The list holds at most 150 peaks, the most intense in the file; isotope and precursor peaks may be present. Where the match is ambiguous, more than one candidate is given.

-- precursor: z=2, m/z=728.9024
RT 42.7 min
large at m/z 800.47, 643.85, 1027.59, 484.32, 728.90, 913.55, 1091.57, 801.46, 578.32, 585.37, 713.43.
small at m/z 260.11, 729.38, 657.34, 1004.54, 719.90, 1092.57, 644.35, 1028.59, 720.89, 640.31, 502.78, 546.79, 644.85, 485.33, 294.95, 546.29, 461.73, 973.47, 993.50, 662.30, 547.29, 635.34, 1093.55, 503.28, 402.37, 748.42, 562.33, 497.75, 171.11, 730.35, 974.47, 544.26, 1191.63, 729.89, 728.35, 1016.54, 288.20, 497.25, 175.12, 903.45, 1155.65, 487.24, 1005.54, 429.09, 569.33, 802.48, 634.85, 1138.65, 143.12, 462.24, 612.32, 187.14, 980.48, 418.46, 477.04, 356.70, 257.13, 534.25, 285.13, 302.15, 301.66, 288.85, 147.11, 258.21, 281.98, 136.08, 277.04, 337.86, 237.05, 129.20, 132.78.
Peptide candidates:
#1 AVMQNLSQTPVLR (confidence 99%)
Mods: none; Elemental formula: C62H109N19O19S; Error: +2.4 ppm; Explained intensity: 59%; From protein: Ubiquitin carboxyl-terminal hydrolase 16 (USP16, Q9Y5T5); Position in protein: 209-221; Measured neutral mass: 1455.790 Da; Residues the ladder does not order: A1-V2, P10-V11
Identified fragments:
y7+ 800.47
y11++ 643.85
y9+ 1027.59
y4+ 484.32
parent++ 728.90
y8+ 913.55
y10++ 578.32
y5+ 585.37
y6+ 713.43
internal MQ 260.11
b6+ 657.34
parent-H2O++ 719.90
y11++ 13C 644.35
y9+ 13C 1028.59
b6-NH3+ 640.31
y11++ 13C2 644.85
y4+ 13C 485.33
b9+ 973.47
y11-NH3++ 635.34
b2+ 171.11
b9+ 13C 974.47
b5+ 544.26
y2+ 288.20
y1+ 175.12
y10+ 1155.65
internal MQNL 487.24
y10-H2O++ 569.33
y11-H2O++ 634.85
a2+ 143.12
b3+ 302.15

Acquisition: Sample from Homo sapiens. Fragmentation | HCD.